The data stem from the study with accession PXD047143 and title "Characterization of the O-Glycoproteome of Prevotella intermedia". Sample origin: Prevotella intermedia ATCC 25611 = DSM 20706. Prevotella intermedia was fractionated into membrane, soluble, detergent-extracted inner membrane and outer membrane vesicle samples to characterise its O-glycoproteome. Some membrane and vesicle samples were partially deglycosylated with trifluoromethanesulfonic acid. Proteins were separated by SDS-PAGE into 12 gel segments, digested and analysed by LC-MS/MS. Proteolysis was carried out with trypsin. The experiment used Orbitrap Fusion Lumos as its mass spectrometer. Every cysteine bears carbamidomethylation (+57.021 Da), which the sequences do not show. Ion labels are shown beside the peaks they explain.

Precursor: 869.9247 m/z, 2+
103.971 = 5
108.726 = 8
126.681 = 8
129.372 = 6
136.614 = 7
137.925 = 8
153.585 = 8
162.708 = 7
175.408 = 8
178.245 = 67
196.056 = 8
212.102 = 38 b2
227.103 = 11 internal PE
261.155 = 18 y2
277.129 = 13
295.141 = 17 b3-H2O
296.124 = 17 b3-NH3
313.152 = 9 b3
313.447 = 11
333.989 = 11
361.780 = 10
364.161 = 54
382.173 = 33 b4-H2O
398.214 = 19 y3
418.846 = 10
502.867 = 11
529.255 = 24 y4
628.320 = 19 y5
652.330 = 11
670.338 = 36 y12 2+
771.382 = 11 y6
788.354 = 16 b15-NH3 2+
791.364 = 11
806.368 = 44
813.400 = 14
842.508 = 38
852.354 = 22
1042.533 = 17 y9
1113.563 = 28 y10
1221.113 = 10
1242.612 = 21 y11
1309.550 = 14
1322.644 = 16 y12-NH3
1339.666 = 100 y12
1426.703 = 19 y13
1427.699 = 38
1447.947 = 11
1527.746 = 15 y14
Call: NPTSPEAGTLE[Methyl]VMHNK
Match probability: 90%
Modified residues: methylation on E11; Chemical formula: C73H119N21O26S; Calculated monoisotopic mass: 1737.8356 Da; Matched intensity: 50%; Backbone bonds with an ion: 11 of 15; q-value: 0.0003; Neutral mass: 1737.835 Da